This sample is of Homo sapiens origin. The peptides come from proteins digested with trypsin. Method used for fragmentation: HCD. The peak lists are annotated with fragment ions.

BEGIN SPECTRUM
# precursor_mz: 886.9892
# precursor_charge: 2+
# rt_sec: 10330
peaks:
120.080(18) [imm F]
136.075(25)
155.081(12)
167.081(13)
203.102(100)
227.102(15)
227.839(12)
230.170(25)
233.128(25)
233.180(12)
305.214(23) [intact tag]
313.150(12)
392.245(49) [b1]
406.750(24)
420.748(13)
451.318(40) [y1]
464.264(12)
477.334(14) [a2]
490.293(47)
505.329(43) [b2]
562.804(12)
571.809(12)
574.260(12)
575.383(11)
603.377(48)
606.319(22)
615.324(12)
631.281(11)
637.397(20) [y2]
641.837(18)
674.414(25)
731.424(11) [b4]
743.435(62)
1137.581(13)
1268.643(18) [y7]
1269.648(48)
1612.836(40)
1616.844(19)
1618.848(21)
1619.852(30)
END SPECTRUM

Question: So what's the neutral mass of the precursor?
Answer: It is 1771.964 Da, since (m/z − 1.00728) × 2 gives that value.

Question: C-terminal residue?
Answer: The residue is lysine (K).

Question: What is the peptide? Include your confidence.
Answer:
1. (tmtpro)-SLPEFEEWK(tmtpro) - firm, 99%

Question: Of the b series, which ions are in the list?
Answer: b1, b2 and b4.

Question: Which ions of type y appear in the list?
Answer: y1, y2 and y7.

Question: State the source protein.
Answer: DNA topoisomerase 2-alpha (TOP2A, P11388), residues 591 to 599.